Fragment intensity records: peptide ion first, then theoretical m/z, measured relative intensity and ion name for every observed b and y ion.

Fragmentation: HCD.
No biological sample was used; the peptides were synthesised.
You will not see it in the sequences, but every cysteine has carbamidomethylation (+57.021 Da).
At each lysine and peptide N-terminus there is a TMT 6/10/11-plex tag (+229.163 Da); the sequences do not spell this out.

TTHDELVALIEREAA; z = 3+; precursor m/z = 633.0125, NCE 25
<peaks>
m/z:161.092 | y:40 | annotation:y2
m/z:285.166 | y:20 | annotation:b3++
m/z:342.679 | y:100 | annotation:b4++
m/z:344.685 | y:20 | annotation:y6++
m/z:407.201 | y:589 | annotation:b5++
m/z:446.236 | y:60 | annotation:y4
m/z:463.743 | y:999 | annotation:b6++
m/z:513.277 | y:669 | annotation:b7++
m/z:548.795 | y:789 | annotation:b8++
m/z:569.324 | y:40 | annotation:b3
m/z:575.278 | y:190 | annotation:y5
m/z:605.337 | y:210 | annotation:b9++
m/z:661.880 | y:50 | annotation:b10++
m/z:688.362 | y:350 | annotation:y6
m/z:801.446 | y:280 | annotation:y7
m/z:813.394 | y:30 | annotation:b5
m/z:868.973 | y:100 | annotation:b13++
m/z:872.484 | y:569 | annotation:y8
m/z:904.491 | y:40 | annotation:b14++
m/z:926.478 | y:50 | annotation:b6
m/z:971.552 | y:190 | annotation:y9
m/z:1025.547 | y:20 | annotation:b7
m/z:1084.636 | y:40 | annotation:y10
m/z:1213.679 | y:20 | annotation:y11
</peaks>

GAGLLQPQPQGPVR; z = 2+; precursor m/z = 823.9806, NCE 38
<peaks>
m/z:175.119 | y:328 | annotation:y1
m/z:287.192 | y:281 | annotation:b1
m/z:358.229 | y:281 | annotation:b2
m/z:371.240 | y:78 | annotation:y3
m/z:415.250 | y:593 | annotation:b3
m/z:428.262 | y:187 | annotation:y4
m/z:528.334 | y:952 | annotation:b4
m/z:556.320 | y:31 | annotation:y5
m/z:641.418 | y:780 | annotation:b5
m/z:653.373 | y:437 | annotation:y6
m/z:769.477 | y:999 | annotation:b6
m/z:781.432 | y:31 | annotation:y7
m/z:878.484 | y:843 | annotation:y8
m/z:994.588 | y:234 | annotation:b8
m/z:1006.543 | y:219 | annotation:y9
m/z:1119.627 | y:187 | annotation:y10
m/z:1289.732 | y:156 | annotation:y12
m/z:1360.770 | y:62 | annotation:y13
</peaks>

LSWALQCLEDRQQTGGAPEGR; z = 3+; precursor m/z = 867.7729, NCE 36
<peaks>
m/z:175.119 | y:430 | annotation:y1
m/z:232.140 | y:999 | annotation:y2
m/z:343.254 | y:609 | annotation:b1
m/z:430.286 | y:350 | annotation:b2
m/z:458.236 | y:350 | annotation:y4
m/z:529.273 | y:70 | annotation:y5
m/z:578.794 | y:949 | annotation:y11++
m/z:586.294 | y:70 | annotation:y6
m/z:616.366 | y:230 | annotation:b3
m/z:636.308 | y:310 | annotation:y12++
m/z:643.316 | y:260 | annotation:y7
m/z:687.403 | y:599 | annotation:b4
m/z:700.829 | y:40 | annotation:y13++
m/z:744.363 | y:230 | annotation:y8
m/z:757.371 | y:40 | annotation:y14++
m/z:800.487 | y:430 | annotation:b5
m/z:837.387 | y:120 | annotation:y15++
m/z:872.422 | y:150 | annotation:y9
m/z:928.545 | y:260 | annotation:b6
m/z:957.958 | y:140 | annotation:y17++
m/z:980.001 | y:50 | annotation:b14++
m/z:993.477 | y:210 | annotation:y18++
m/z:1000.481 | y:220 | annotation:y10
m/z:1008.512 | y:80 | annotation:b15++
m/z:1037.023 | y:190 | annotation:b16++
m/z:1072.541 | y:270 | annotation:b17++
m/z:1086.516 | y:130 | annotation:y19++
m/z:1088.576 | y:160 | annotation:b7
m/z:1130.032 | y:450 | annotation:y20++
m/z:1156.582 | y:150 | annotation:y11
m/z:1185.589 | y:190 | annotation:b19++
m/z:1201.660 | y:100 | annotation:b8
m/z:1214.100 | y:210 | annotation:b20++
m/z:1330.703 | y:140 | annotation:b9
m/z:1445.730 | y:170 | annotation:b10
</peaks>

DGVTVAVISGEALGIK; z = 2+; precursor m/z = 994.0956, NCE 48
<peaks>
m/z:345.197 | y:769 | annotation:b1
m/z:376.276 | y:659 | annotation:y1
m/z:402.219 | y:999 | annotation:b2
m/z:489.360 | y:140 | annotation:y2
m/z:501.287 | y:859 | annotation:b3
m/z:546.381 | y:290 | annotation:y3
m/z:602.335 | y:919 | annotation:b4
m/z:659.465 | y:90 | annotation:y4
m/z:701.403 | y:559 | annotation:b5
m/z:730.502 | y:50 | annotation:y5
m/z:772.440 | y:649 | annotation:b6
m/z:871.509 | y:210 | annotation:b7
m/z:916.567 | y:20 | annotation:y7
m/z:984.593 | y:40 | annotation:b8
m/z:1003.599 | y:30 | annotation:y8
m/z:1116.683 | y:10 | annotation:y9
m/z:1128.646 | y:10 | annotation:b10
</peaks>

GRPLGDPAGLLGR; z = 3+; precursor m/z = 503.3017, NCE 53
<peaks>
m/z:175.119 | y:699 | annotation:y1
m/z:222.150 | y:120 | annotation:b2++
m/z:232.140 | y:220 | annotation:y2
m/z:258.169 | y:20 | annotation:y5++
m/z:270.676 | y:20 | annotation:b3++
m/z:287.192 | y:300 | annotation:b1
m/z:345.224 | y:160 | annotation:y3
m/z:355.729 | y:80 | annotation:b5++
m/z:413.243 | y:999 | annotation:b6++
m/z:443.293 | y:100 | annotation:b2
m/z:458.309 | y:60 | annotation:y4
m/z:461.769 | y:120 | annotation:b7++
m/z:497.288 | y:80 | annotation:b8++
m/z:515.330 | y:260 | annotation:y5
m/z:525.798 | y:60 | annotation:b9++
m/z:586.367 | y:240 | annotation:y6
m/z:683.420 | y:500 | annotation:y7
m/z:710.451 | y:40 | annotation:b5
m/z:825.478 | y:180 | annotation:b6
</peaks>

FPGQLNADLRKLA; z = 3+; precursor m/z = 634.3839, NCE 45
<peaks>
m/z:203.139 | y:20 | annotation:y2
m/z:358.753 | y:40 | annotation:y4++
m/z:377.239 | y:729 | annotation:b1
m/z:415.295 | y:999 | annotation:y5++
m/z:474.291 | y:30 | annotation:b2
m/z:531.313 | y:200 | annotation:b3
m/z:560.397 | y:200 | annotation:y3
m/z:659.371 | y:300 | annotation:b4
m/z:685.919 | y:30 | annotation:y10++
m/z:714.430 | y:50 | annotation:y11++
m/z:762.957 | y:300 | annotation:y12++
m/z:772.456 | y:70 | annotation:b5
m/z:829.582 | y:160 | annotation:y5
m/z:886.498 | y:30 | annotation:b6
m/z:1072.562 | y:100 | annotation:b8
m/z:1129.689 | y:50 | annotation:y8
m/z:1242.773 | y:30 | annotation:y9
m/z:1370.832 | y:80 | annotation:y10
m/z:1427.853 | y:30 | annotation:y11
</peaks>

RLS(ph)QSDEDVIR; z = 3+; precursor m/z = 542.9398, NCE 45
<peaks>
m/z:175.119 | y:999 | annotation:y1
m/z:193.639 | y:470 | annotation:b1++
m/z:194.139 | y:70 | annotation:y3++
m/z:250.181 | y:30 | annotation:b2++
m/z:288.203 | y:190 | annotation:y2
m/z:386.271 | y:120 | annotation:b1
m/z:387.271 | y:589 | annotation:y3
m/z:498.739 | y:40 | annotation:b6++
m/z:499.355 | y:50 | annotation:b2
m/z:502.298 | y:370 | annotation:y4
m/z:620.774 | y:20 | annotation:b8++
m/z:631.341 | y:230 | annotation:y5
m/z:746.368 | y:100 | annotation:y6
m/z:833.400 | y:120 | annotation:y7
m/z:961.458 | y:20 | annotation:y8
</peaks>

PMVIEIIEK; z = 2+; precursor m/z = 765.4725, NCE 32
<peaks>
m/z:327.223 | y:40 | annotation:b1
m/z:376.276 | y:999 | annotation:y1
m/z:458.263 | y:769 | annotation:b2
m/z:487.310 | y:60 | annotation:y6++
m/z:505.318 | y:579 | annotation:y2
m/z:557.332 | y:949 | annotation:b3
m/z:618.402 | y:559 | annotation:y3
m/z:670.416 | y:460 | annotation:b4
m/z:731.486 | y:420 | annotation:y4
m/z:799.459 | y:669 | annotation:b5
m/z:860.529 | y:509 | annotation:y5
m/z:912.543 | y:350 | annotation:b6
m/z:973.613 | y:549 | annotation:y6
m/z:1025.627 | y:190 | annotation:b7
m/z:1072.682 | y:190 | annotation:y7
m/z:1154.669 | y:110 | annotation:b8
</peaks>

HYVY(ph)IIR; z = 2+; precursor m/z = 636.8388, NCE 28
<peaks>
m/z:175.119 | y:999 | annotation:y1
m/z:288.203 | y:80 | annotation:y2
m/z:367.229 | y:669 | annotation:b1
m/z:401.287 | y:30 | annotation:y3
m/z:436.699 | y:310 | annotation:b4++
m/z:493.241 | y:210 | annotation:b5++
m/z:530.292 | y:180 | annotation:b2
m/z:549.783 | y:40 | annotation:b6++
m/z:629.361 | y:170 | annotation:b3
m/z:644.317 | y:100 | annotation:y4
m/z:743.385 | y:110 | annotation:y5
m/z:872.391 | y:110 | annotation:b4
m/z:906.448 | y:390 | annotation:y6
m/z:985.475 | y:160 | annotation:b5
m/z:1098.559 | y:270 | annotation:b6
</peaks>

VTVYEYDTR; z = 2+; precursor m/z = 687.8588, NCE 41
<peaks>
m/z:175.119 | y:270 | annotation:y1
m/z:276.167 | y:999 | annotation:y2
m/z:329.239 | y:170 | annotation:b1
m/z:391.194 | y:20 | annotation:y3
m/z:430.286 | y:240 | annotation:b2
m/z:529.355 | y:190 | annotation:b3
m/z:554.257 | y:40 | annotation:y4
m/z:692.418 | y:110 | annotation:b4
m/z:821.461 | y:100 | annotation:b5
m/z:846.363 | y:30 | annotation:y6
m/z:945.431 | y:20 | annotation:y7
m/z:984.524 | y:10 | annotation:b6
m/z:1046.479 | y:40 | annotation:y8
m/z:1099.551 | y:30 | annotation:b7
</peaks>

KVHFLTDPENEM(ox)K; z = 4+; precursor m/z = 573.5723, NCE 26
<peaks>
m/z:262.159 | y:60 | annotation:y2++
m/z:326.681 | y:70 | annotation:y3++
m/z:376.276 | y:360 | annotation:y1
m/z:383.702 | y:160 | annotation:y4++
m/z:412.281 | y:20 | annotation:b3++
m/z:433.932 | y:230 | annotation:b7+++
m/z:466.283 | y:50 | annotation:b8+++
m/z:485.816 | y:30 | annotation:b4++
m/z:496.750 | y:80 | annotation:y6++
m/z:509.297 | y:120 | annotation:b9+++
m/z:523.311 | y:280 | annotation:y2
m/z:542.358 | y:70 | annotation:b5++
m/z:547.312 | y:160 | annotation:b10+++
m/z:590.326 | y:130 | annotation:b11+++
m/z:592.881 | y:100 | annotation:b6++
m/z:650.395 | y:999 | annotation:b7++
m/z:652.354 | y:130 | annotation:y3
m/z:698.921 | y:20 | annotation:b8++
m/z:763.443 | y:529 | annotation:b9++
m/z:766.397 | y:90 | annotation:y4
m/z:820.464 | y:150 | annotation:b10++
m/z:884.985 | y:60 | annotation:b11++
</peaks>